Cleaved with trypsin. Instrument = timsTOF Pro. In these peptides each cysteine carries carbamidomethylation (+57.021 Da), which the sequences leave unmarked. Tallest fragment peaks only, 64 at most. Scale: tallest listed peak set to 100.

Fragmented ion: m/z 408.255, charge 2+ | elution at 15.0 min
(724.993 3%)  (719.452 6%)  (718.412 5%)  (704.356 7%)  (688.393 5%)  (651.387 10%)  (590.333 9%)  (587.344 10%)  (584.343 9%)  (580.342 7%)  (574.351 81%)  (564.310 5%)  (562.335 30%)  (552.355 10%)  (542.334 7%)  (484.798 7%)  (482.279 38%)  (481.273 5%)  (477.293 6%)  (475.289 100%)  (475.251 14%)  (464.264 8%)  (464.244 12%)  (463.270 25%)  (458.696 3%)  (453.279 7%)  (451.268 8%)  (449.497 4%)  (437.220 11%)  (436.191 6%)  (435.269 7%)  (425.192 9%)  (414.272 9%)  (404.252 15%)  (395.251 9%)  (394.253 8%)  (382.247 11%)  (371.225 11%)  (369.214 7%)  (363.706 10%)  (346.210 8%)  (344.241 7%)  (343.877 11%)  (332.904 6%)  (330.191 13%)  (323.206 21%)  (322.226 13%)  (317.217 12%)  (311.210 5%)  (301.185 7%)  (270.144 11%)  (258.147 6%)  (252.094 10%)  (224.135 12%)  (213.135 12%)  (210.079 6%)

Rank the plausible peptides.
- QIVASVAK (prob. 98%)

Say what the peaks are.
258.147 int. VAS, 317.217 y3, 323.206 b3-H2O, 404.252 y4, 475.289 y5, 481.273 b5-H2O, 574.351 y6, 580.342 b6-H2O, 651.387 b7-H2O